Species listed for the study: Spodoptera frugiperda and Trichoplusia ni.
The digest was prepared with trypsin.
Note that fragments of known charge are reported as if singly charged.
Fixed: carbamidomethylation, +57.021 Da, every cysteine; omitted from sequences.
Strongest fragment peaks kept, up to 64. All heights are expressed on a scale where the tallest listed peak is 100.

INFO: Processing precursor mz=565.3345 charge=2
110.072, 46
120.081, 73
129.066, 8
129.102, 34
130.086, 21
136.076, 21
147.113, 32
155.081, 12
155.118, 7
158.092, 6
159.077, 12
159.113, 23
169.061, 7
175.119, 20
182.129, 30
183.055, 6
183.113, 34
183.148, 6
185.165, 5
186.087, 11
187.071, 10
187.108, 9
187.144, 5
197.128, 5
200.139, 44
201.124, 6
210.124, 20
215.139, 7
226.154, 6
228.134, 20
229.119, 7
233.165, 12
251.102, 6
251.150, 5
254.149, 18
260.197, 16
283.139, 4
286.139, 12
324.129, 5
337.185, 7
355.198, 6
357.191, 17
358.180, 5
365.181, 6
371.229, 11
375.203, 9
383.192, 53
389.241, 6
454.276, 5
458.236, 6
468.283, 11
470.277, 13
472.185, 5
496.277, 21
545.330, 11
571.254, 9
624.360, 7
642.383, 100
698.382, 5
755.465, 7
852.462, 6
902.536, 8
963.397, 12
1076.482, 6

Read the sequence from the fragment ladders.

A precursor at m/z 565.3345 with charge 2+ means a neutral mass of 1128.654 Da.

y series, C-terminal residue first, counted from water plus a proton (19.018):
y1 147.113: +128.095 = K
y2 260.197: +113.084 = L/I
y3 389.241: +129.044 = E
y ion 545.330: +156.089 = possibly R, or G + V (order not shown)
y ion 642.383: +97.053 = P
y ion 755.465: +113.082 = L/I
y ion 902.536: +147.071 = F
From the last y ion up to MH+: 227.13 = possibly A + R, or L/I + N, or Q + V (order not shown)

b ions read from the N-terminal end; the starting point is a proton (1.007):
b2 228.134: +227.127 = possibly A + R, or L/I + N, or Q + V (order not shown)
b3 375.203: +147.069 = F

Result: (227.127 Da)FLP(156.089 Da)ELK, incomplete where a mass is shown. Read L as L or I.

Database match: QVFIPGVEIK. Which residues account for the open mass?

- QV: calculated 227.127, observed 227.127
- GV: calculated 156.090, observed 156.089
Whole peptide: calculated 1128.654 Da, measured 1128.654.

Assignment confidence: almost certain, 99%
Fragment assignments:
m/z 642.38: y6
m/z 120.08: imm F
m/z 383.19: internal PGVE
m/z 200.14: a2
m/z 129.10: y1-H2O
m/z 147.11: y1
m/z 130.09: y1-NH3
m/z 496.28: internal PGVEI
m/z 210.12: b2-H2O
m/z 228.13: b2
m/z 254.15: internal PGV
m/z 357.19: b3-H2O
m/z 260.20: y2
m/z 470.28: b4-H2O
m/z 286.14: internal GVE
m/z 155.08: internal PG
m/z 371.23: y3-H2O
m/z 545.33: y5
m/z 375.20: b3
m/z 902.54: y8
m/z 229.12: internal VE
m/z 755.47: y7
m/z 201.12: internal VE-CO
m/z 389.24: y3
m/z 852.46: b8-H2O
m/z 358.18: b3-NH3